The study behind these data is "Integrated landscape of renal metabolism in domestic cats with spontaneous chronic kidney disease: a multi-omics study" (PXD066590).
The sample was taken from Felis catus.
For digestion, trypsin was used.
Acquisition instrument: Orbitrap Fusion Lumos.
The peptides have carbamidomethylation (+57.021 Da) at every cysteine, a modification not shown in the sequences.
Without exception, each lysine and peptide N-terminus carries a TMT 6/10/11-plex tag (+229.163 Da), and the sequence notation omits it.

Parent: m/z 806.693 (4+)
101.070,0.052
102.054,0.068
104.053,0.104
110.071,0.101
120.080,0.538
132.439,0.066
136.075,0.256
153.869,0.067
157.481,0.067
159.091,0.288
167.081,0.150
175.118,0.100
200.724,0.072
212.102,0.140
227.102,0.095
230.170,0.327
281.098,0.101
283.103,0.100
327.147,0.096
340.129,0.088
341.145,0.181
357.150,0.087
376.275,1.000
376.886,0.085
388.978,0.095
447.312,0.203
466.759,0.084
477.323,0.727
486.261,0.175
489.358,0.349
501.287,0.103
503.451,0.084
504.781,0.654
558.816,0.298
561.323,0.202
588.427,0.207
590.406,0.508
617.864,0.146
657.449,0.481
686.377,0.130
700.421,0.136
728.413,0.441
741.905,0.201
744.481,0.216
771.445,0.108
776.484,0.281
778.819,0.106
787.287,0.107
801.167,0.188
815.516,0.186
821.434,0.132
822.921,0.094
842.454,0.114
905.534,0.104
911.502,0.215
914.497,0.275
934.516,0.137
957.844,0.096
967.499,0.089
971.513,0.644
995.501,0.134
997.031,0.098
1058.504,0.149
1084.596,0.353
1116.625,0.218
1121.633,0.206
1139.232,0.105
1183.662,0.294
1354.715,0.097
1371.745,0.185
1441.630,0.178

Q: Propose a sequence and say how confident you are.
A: VGDGGLWGLVNNAGISIPSAPNEWLTK
Estimated probability: 99%

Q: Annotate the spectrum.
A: 102.05 [imm(E)]; 159.09 [imm(W)]; 212.10 [internal PN]; 230.17 [tag ion]; 341.15 [internal PNE]; 357.15 [internal NNAG]; 376.28 [y1]; 477.32 [y2]; 501.29 [b3]; 558.82 [y7^2]; 590.41 [y3]; 686.38 [y10^2]; 700.42 [a6]; 728.41 [b6]; 776.48 [y4]; 905.53 [y5]; 914.50 [b7]; 971.51 [b8]; 1084.60 [b9]; 1116.63 [y7]; 1183.66 [b10]; 1354.72 [y10-17]; 1371.75 [y10]

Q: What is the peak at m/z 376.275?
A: The peak at m/z 376.275 is assigned to y1, which represents the last residue (K), charge 1+.

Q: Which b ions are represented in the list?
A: b3, b6, b7, b8, b9 and b10.